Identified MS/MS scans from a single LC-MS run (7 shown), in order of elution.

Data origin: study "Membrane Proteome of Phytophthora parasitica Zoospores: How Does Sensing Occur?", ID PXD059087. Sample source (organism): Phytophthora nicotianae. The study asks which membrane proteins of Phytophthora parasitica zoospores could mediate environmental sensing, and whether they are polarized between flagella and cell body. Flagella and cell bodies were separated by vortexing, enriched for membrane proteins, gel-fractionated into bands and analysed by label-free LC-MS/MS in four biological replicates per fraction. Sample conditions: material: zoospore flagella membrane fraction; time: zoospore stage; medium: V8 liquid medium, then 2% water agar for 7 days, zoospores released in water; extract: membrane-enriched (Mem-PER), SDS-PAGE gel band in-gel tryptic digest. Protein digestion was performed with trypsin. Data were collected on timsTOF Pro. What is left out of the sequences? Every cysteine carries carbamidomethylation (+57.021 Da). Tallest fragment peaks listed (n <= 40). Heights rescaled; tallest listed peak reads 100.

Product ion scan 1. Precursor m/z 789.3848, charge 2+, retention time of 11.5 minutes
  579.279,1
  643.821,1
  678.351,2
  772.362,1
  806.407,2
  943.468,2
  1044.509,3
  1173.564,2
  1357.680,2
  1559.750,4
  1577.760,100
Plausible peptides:
1. GYAIETHQVTTSDR (0.90)
Chemical formula: C66H104N20O25 | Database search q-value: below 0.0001 | Precursor neutral mass: 1576.755 Da | Residues the ladder does not order: G1-Y2, T10-R14
Explained peaks: precursor at 1577.760, y9 at 1044.509, y12 at 1357.680, y8 at 943.468, y6 at 678.351, y7 at 806.407, y10 at 1173.564, b7 at 772.362, y11^2 at 643.821, y5 at 579.279

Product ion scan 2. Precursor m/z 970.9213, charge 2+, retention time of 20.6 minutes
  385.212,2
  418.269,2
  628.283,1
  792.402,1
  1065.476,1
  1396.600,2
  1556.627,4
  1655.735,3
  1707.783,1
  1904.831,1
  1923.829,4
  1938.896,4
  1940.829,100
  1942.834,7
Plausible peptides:
1. EGVVCTDDGDTCDVALSK (0.90)
Chemical formula: C76H125N21O34S2 | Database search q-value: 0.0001 | Precursor neutral mass: 1939.828 Da | Residues the ladder does not order: E1-V4, T6-T11, C12-V14, A15-K18
Explained peaks: precursor at 1940.829, y14 at 1556.627, y13 at 1396.600, y4 at 418.269, b4 at 385.212, b6-H2O at 628.283, y7 at 792.402

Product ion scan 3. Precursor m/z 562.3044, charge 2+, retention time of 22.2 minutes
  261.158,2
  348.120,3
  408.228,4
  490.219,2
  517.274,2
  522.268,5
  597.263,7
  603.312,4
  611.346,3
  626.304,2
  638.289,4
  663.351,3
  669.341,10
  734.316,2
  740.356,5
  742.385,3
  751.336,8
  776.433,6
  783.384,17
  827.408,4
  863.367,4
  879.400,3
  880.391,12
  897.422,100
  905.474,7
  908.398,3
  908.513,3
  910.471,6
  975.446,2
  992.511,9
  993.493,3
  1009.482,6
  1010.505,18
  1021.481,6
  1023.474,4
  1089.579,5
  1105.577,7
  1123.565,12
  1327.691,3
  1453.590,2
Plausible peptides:
1. IINNFNFNK (0.99)
Chemical formula: C52H78N14O14 | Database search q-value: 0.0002 | Protein's organism: Phytophthora nicotianae | Precursor neutral mass: 1122.594 Da | Residues the ladder does not order: N8-K9
Explained peaks: y7 at 897.422, y8 at 1010.505, y6 at 783.384, y7-NH3 at 880.391, y5 at 669.341, y4 at 522.268, y3 at 408.228, y8-NH3 at 993.493, y2 at 261.158

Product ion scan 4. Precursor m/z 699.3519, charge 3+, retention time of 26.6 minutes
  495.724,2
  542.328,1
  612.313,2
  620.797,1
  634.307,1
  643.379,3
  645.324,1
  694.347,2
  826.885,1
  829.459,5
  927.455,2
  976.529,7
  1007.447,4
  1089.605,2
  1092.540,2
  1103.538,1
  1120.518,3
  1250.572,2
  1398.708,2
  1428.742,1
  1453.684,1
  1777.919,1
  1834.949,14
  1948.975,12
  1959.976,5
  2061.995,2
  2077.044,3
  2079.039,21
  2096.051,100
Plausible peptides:
1. FNGGGHVNHSIFWTNLAPK (0.90)
Chemical formula: C97H138N28O25 | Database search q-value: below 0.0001 | Precursor neutral mass: 2095.034 Da | Residues the ladder does not order: G4-S10, N15-K19
Explained peaks: precursor at 2096.051, y17 at 1834.949, y18 at 1948.975, y8 at 976.529, y7 at 829.459, b10 at 1007.447, y6 at 643.379, b11 at 1120.518, a11 at 1092.540, y9 at 1089.605, b12-NH3 at 1250.572, y16 at 1777.919, b13 at 1453.684, y5 at 542.328, b12^2 at 634.307

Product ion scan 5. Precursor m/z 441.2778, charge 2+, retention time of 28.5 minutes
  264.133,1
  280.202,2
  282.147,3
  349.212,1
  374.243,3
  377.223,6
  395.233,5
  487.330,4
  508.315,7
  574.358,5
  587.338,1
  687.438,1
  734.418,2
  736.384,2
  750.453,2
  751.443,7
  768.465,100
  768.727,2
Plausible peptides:
1. ISPPILNK (0.85)
2. other (0.15)
Chemical formula: C41H72N10O11 | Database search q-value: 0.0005 | Precursor neutral mass: 880.541 Da | Residues the ladder does not order: S2-P4, L6-K8
Explained peaks: y7 at 768.465, b5 at 508.315, y7-NH3 at 751.443, b4-H2O at 377.223, b4 at 395.233, y4 at 487.330, int SPP at 282.147, y3 at 374.243, y7-H2O at 750.453

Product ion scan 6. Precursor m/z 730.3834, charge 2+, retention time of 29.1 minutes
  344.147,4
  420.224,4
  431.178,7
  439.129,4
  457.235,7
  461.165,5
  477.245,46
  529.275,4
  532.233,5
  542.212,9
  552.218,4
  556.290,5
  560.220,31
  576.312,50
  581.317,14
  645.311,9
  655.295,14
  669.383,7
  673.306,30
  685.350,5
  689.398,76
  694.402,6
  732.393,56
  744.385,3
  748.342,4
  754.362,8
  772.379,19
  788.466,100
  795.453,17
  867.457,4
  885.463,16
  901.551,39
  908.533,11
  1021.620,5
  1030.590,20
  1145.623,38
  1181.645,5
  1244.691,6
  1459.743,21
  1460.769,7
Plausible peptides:
1. DYCLLTLPTHAR (0.90)
Chemical formula: C64H102N18O19S | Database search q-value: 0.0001 | Precursor neutral mass: 1458.752 Da | Residues the ladder does not order: D1-Y2, P8-R12
Explained peaks: precursor at 1459.743, y7 at 795.453, y5 at 581.317, y8 at 908.533, y6 at 694.402, y10 at 1181.645, y9 at 1021.620, b3 at 439.129, b4 at 552.218, b6-H2O at 748.342
Probably mixed in: SEVDEIVLVGGSTR, 2+, precursor 730.89. Ions: y4 at 420.224, b4 at 431.178, y5 at 477.245, b5 at 560.220, y6 at 576.312, b6 at 673.306, y7 at 689.398, b7 at 772.379, y8 at 788.466, b8 at 885.463, y9 at 901.551, y10 at 1030.590, y11 at 1145.623, y12 at 1244.691

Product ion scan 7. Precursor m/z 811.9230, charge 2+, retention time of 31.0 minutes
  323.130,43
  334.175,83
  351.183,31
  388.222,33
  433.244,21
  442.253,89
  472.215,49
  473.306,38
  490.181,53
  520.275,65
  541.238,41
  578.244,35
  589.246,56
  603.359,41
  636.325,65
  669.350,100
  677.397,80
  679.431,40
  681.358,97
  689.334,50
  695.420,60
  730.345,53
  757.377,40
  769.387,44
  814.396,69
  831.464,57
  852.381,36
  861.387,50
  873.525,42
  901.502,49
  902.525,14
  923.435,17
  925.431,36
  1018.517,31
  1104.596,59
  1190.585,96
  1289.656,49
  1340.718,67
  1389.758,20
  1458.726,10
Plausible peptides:
1. SFVVSSDAEVEAALAK (0.90)
Chemical formula: C71H115N17O26 | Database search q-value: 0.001 | Precursor neutral mass: 1621.831 Da | Residues the ladder does not order: S1-V3, S6-D7, A8-E11, A12-K16
Explained peaks: y12 at 1190.585, b3 at 334.175, b5 at 520.275, y13-H2O^2 at 636.325, y9 at 901.502, y13 at 1289.656, y5 at 473.306, b4 at 433.244